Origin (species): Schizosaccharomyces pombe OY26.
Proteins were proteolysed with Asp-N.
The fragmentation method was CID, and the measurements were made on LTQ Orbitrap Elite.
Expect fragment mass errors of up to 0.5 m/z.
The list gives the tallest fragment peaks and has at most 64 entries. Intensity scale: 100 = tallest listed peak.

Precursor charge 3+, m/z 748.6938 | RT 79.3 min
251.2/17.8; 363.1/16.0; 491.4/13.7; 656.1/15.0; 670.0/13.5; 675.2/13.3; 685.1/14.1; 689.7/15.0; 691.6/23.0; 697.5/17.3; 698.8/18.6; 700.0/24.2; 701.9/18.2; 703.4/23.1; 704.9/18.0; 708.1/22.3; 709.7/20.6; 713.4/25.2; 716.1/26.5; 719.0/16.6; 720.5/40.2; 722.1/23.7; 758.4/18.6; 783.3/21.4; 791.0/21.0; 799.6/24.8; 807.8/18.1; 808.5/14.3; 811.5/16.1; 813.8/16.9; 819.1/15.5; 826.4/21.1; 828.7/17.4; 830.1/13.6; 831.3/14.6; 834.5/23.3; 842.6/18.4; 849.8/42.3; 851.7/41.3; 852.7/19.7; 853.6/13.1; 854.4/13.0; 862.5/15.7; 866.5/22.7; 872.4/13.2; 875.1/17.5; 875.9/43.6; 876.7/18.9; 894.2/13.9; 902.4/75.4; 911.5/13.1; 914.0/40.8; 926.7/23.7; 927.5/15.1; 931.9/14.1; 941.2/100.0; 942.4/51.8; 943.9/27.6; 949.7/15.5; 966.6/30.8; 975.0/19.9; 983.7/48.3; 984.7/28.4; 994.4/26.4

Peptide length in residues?
Residues: 19.

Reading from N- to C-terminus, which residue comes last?
S, that is, serine.

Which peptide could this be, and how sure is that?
{"DYYTSLSRYLSKSEKETSS": "99%"}

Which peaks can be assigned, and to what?
708.1	y(12)++
851.7	y(15)++
902.4	y(16)++
911.5	b(15)++
983.7	y(17)++